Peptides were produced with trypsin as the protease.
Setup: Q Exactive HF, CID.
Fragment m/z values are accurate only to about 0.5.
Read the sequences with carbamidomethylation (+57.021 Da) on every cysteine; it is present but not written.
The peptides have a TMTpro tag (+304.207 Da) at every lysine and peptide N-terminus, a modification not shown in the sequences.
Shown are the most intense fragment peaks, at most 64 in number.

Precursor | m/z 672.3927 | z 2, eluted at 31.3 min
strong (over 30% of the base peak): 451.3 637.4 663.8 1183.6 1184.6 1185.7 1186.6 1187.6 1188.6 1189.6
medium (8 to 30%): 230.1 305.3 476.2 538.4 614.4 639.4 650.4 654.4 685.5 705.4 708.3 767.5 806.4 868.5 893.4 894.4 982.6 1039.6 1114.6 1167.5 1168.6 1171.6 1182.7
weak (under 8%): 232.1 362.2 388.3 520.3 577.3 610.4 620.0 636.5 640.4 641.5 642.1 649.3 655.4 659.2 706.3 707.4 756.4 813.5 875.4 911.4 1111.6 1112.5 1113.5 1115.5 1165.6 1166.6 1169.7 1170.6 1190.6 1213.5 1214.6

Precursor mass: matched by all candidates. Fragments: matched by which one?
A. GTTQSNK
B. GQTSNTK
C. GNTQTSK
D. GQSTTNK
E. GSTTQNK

C (GNTQTSK). The b and y ions that match come to 4 for A, 4 for B, 12 for C, 6 for D and 4 for E.

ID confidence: confident
Explained peaks:
ion	m/z
y1	451.3
y2	538.4
y3	639.4
y4	767.5
y5	868.5
y6	982.6
b1	362.2
b2	476.2
b3	577.3
b4	705.4
b5	806.4
b6	893.4
y2-H2O	520.3
b6-H2O	875.4
p-H2O 2+	663.8
y3 iso1	640.4
b4 iso1	706.3
b6 iso1	894.4